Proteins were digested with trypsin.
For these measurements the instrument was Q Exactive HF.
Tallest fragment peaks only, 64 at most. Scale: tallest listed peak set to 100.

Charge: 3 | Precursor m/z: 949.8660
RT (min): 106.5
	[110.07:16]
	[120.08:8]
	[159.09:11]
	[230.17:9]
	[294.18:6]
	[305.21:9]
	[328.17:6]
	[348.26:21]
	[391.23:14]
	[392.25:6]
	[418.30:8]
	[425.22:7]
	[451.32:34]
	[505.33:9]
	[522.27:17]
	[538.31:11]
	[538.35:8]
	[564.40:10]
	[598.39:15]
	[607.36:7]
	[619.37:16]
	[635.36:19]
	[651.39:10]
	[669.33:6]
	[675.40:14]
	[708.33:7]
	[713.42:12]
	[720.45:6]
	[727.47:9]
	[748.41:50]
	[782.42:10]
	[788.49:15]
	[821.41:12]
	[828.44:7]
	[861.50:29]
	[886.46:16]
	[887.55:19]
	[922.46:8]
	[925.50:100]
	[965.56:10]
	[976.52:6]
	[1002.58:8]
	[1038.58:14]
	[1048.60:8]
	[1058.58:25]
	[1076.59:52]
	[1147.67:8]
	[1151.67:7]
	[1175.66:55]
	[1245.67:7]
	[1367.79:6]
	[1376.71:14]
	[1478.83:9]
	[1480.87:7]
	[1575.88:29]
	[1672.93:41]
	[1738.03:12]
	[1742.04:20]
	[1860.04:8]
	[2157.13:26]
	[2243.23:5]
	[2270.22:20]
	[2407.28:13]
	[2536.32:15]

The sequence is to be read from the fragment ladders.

With m/z 949.8660 and charge 3+, the precursor has a neutral mass of 2846.576 Da.

From a start of water plus a proton (19.018), the y ions read from the C-terminal end:
y1 451.32: +432.30 = K(+304.21)
y2 598.39: +147.07 = F
y3 713.42: +115.03 = D
y4 828.44: +115.02 = D
y5 925.50: +97.06 = P
y6 1038.58: +113.08 = L/I
y7 1151.67: +113.09 = L/I
y? 1478.83: +327.16 = residues not identified by this step
y? 1575.88: +97.05 = P
y? 1672.93: +97.05 = P
How far from the last y ion to MH+? 1174.65 = residues not identified by this step

For the b series, read from the N-terminus and start from a proton (1.007):
b1 392.25: +391.24 = S with the terminal +304.21
b2 505.33: +113.08 = L/I
b3 619.37: +114.04 = N
b4 748.41: +129.04 = E
b5 861.50: +113.09 = L/I
b7 1076.59: +215.09 = a gap that may be N + T, or Q + S (this step gives no order)
b8 1175.66: +99.07 = V

Partial sequence: [TMTpro]-SLNEL[gap 215.09]VPP[gap 327.16]LLPDDFK[TMTpro]. L is written for L/I.

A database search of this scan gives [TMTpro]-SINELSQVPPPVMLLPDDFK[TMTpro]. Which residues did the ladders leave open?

215.09 = SQ (calculated 215.091)
327.16 = PVM (calculated 327.162)
Total: 2846.575 Da calculated, 2846.576 Da from the precursor.

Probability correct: 0.99
Annotated peaks: {"y1": 451.32, "y2": 598.39, "y3": 713.42, "y4": 828.44, "y5": 925.50, "y6": 1038.58, "y7": 1151.67, "y10": 1478.83, "y11": 1575.88, "y12": 1672.93, "b1": 392.25, "b2": 505.33, "b3": 619.37, "b4": 748.41, "b5": 861.50, "b7": 1076.59, "b8": 1175.66, "b7-H2O": 1058.58, "a7": 1048.60, "a8": 1147.67, "internal VPP": 294.18, "internal PVM": 328.17, "internal VPPP": 391.23, "internal PPVM": 425.22, "internal PPPVM": 522.27, "internal PPVML": 538.31, "internal PPPVML": 635.36, "internal PPVMLL": 651.39, "immonium F": 120.08, "tag ion": 305.21}